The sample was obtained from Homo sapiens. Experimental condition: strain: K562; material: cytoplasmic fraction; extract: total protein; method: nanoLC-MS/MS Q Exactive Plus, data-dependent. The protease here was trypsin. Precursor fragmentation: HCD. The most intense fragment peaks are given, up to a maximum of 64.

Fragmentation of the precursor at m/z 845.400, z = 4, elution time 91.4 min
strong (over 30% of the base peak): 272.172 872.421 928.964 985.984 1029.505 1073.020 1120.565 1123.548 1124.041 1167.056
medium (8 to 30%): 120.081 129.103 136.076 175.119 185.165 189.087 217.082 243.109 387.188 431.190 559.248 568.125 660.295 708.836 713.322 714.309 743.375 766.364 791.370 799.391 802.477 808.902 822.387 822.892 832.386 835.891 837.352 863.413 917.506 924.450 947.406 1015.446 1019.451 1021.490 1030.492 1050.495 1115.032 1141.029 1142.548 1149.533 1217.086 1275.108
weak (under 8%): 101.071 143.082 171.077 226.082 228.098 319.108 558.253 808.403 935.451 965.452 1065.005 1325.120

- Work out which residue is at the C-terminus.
  It is arginine (R).

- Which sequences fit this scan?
  STNQQTATDVSTSSNIEESVNHMDGESLKLR
Chance of being right: 99%
Not ruled out: -

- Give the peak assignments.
  101.07 immonium Q
171.08 b2-H2O
175.12 y1
189.09 b2
217.08 TD internal
243.11 NQ internal
387.19 ATDV internal
431.19 b4
559.25 b5
660.30 b6
713.32 b7-H2O
714.31 b7-NH3
743.38 y13^2
799.39 y14-NH3^2
802.48 y7
832.39 b8
863.41 y15-H2O^2
872.42 y15^2
917.51 y8
928.96 y16^2
947.41 b9
985.98 y17^2
1029.51 y18^2
1073.02 y19^2
1115.03 y20-NH3^2
1123.55 y20^2
1124.04 y20^2 M+1
1167.06 y21^2

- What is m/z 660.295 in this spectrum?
  m/z: 660.295 | Ion: b6 | Description: the first 6 residues (STNQQT), charge 1+

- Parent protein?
  MORC family CW-type zinc finger protein 3 (MORC3, Q14149), residues 863 to 893.

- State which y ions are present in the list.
  y1, y7, y8, y13, y15, y16, y17, y18, y19, y20 and y21.

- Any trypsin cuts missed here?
  1 missed, following K29.